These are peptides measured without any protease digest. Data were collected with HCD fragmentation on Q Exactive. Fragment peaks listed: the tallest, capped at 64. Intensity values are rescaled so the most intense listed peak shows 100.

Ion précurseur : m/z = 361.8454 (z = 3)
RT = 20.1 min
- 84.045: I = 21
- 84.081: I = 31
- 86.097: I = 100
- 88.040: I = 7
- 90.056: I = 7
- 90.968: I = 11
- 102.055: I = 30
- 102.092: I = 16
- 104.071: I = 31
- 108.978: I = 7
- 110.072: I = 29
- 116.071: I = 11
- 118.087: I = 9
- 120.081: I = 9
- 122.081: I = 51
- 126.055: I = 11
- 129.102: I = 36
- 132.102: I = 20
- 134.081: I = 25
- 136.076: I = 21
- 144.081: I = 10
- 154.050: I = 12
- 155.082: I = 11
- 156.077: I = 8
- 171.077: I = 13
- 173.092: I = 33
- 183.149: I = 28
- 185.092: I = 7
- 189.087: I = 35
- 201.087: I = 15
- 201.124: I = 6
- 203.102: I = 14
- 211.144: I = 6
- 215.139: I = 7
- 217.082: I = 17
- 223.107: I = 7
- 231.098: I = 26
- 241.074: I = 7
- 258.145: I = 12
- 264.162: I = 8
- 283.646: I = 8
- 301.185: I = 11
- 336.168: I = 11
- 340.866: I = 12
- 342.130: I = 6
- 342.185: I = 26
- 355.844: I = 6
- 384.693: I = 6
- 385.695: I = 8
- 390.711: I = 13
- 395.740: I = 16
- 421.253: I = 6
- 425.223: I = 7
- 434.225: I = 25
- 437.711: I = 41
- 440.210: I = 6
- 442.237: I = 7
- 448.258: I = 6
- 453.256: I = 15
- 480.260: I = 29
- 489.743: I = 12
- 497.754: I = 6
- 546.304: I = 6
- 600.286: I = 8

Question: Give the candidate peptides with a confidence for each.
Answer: SESPHKYHV [0.99]

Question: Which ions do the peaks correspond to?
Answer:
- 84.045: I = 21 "imm E-H2O"
- 84.081: I = 31 "imm K-NH3"
- 86.097: I = 100 "n/a"
- 88.040: I = 7 "n/a"
- 90.056: I = 7 "n/a"
- 90.968: I = 11 "n/a"
- 102.055: I = 30 "imm E"
- 102.092: I = 16 "n/a"
- 104.071: I = 31 "n/a"
- 108.978: I = 7 "n/a"
- 110.072: I = 29 "imm H"
- 116.071: I = 11 "n/a"
- 118.087: I = 9 "y1"
- 120.081: I = 9 "n/a"
- 122.081: I = 51 "n/a"
- 126.055: I = 11 "n/a"
- 129.102: I = 36 "n/a"
- 132.102: I = 20 "n/a"
- 134.081: I = 25 "n/a"
- 136.076: I = 21 "imm Y"
- 144.081: I = 10 "n/a"
- 154.050: I = 12 "n/a"
- 155.082: I = 11 "n/a"
- 156.077: I = 8 "n/a"
- 171.077: I = 13 "n/a"
- 173.092: I = 33 "n/a"
- 183.149: I = 28 "n/a"
- 185.092: I = 7 "n/a"
- 189.087: I = 35 "a2"
- 201.087: I = 15 "n/a"
- 201.124: I = 6 "n/a"
- 203.102: I = 14 "n/a"
- 211.144: I = 6 "n/a"
- 215.139: I = 7 "n/a"
- 217.082: I = 17 "b2"
- 223.107: I = 7 "n/a"
- 231.098: I = 26 "n/a"
- 241.074: I = 7 "n/a"
- 258.145: I = 12 "n/a"
- 264.162: I = 8 "n/a"
- 283.646: I = 8 "n/a"
- 301.185: I = 11 "n/a"
- 336.168: I = 11 "n/a"
- 340.866: I = 12 "n/a"
- 342.130: I = 6 "n/a"
- 342.185: I = 26 "y5++"
- 355.844: I = 6 "prec-H2O+++"
- 384.693: I = 6 "n/a"
- 385.695: I = 8 "n/a"
- 390.711: I = 13 "y6++"
- 395.740: I = 16 "n/a"
- 421.253: I = 6 "n/a"
- 425.223: I = 7 "y7-H2O++"
- 434.225: I = 25 "y7++"
- 437.711: I = 41 "n/a"
- 440.210: I = 6 "n/a"
- 442.237: I = 7 "n/a"
- 448.258: I = 6 "n/a"
- 453.256: I = 15 "n/a"
- 480.260: I = 29 "n/a"
- 489.743: I = 12 "y8-H2O++"
- 497.754: I = 6 "n/a"
- 546.304: I = 6 "y4"
- 600.286: I = 8 "n/a"

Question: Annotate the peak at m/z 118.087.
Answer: You are looking at y1 at m/z 118.087, which corresponds to the last residue (V), charge 1+.